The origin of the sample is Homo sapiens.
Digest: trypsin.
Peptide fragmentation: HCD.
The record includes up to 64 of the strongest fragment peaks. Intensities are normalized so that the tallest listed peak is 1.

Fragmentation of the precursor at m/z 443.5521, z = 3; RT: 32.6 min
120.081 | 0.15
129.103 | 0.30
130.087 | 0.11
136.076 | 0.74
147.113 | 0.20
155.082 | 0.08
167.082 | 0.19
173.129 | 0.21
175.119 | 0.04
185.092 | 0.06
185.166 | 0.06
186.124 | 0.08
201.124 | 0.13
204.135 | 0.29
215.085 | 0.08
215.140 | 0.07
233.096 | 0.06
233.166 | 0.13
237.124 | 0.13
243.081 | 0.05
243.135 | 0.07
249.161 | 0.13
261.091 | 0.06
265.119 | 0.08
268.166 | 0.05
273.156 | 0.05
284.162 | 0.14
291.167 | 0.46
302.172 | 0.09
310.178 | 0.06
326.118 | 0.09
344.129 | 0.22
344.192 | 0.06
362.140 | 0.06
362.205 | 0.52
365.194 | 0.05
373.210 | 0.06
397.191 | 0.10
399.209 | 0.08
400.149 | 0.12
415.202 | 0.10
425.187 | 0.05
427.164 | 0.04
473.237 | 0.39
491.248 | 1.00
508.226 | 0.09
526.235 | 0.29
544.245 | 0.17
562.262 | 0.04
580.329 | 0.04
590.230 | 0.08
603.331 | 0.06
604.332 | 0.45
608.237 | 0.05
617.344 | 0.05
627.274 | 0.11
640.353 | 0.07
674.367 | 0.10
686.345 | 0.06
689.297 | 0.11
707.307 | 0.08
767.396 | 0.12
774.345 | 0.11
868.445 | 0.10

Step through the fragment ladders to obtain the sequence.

Precursor m/z 443.5521, charge 3+, neutral mass 1327.634 Da.

y ladder, read from the C-terminal end, beginning with water plus a proton (19.018):
y1 147.113: +128.095 = K
y2 204.135: +57.022 = G
y3 291.167: +87.032 = S
y4 362.205: +71.038 = A
y5 491.248: +129.043 = E
y6 604.332: +113.084 = L/I
y7 767.396: +163.064 = Y
y8 868.445: +101.049 = T
Delta mass, final y ion to intact peptide (MH+): 460.20 = unidentified residues

Here is the b series, read from the N-terminus and starting from a proton (1.007):
b2 261.091: +260.084 = possibly E + M (order not shown)
b3 362.140: +101.049 = T

Across the two ladders, b 362.140 to the complement of y 868.445: 99.06 = V

Together the steps give {260.084}TVTYLEASGK, with each open stretch written as its mass. Any L could be I.

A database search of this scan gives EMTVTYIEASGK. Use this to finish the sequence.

260.084 Da is EM, whose residues add up to 260.083.
Calculated mass 1327.633 Da; observed 1327.634 Da.

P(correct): 99%
Assigned peaks:
* 129.103 = y1-H2O
* 130.087 = y1-NH3
* 136.076 = Y immonium
* 147.113 = y1
* 173.129 = int TV-CO
* 186.124 = y2-H2O
* 201.124 = int TV
* 204.135 = y2
* 215.140 = int IE-CO
* 233.096 = a2
* 237.124 = y5-H2O 2+
* 243.081 = b2-H2O
* 243.135 = int IE
* 261.091 = b2
* 265.119 = int TY
* 273.156 = y3-H2O
* 284.162 = int TVT-H2O
* 291.167 = y3
* 302.172 = int TVT
* 344.129 = b3-H2O
* 344.192 = y4-H2O
* 362.140 = b3
* 362.205 = y4
* 473.237 = y5-H2O
* 491.248 = y5
* 544.245 = b5-H2O
* 604.332 = y6
* 707.307 = b6-H2O
* 767.396 = y7
* 868.445 = y8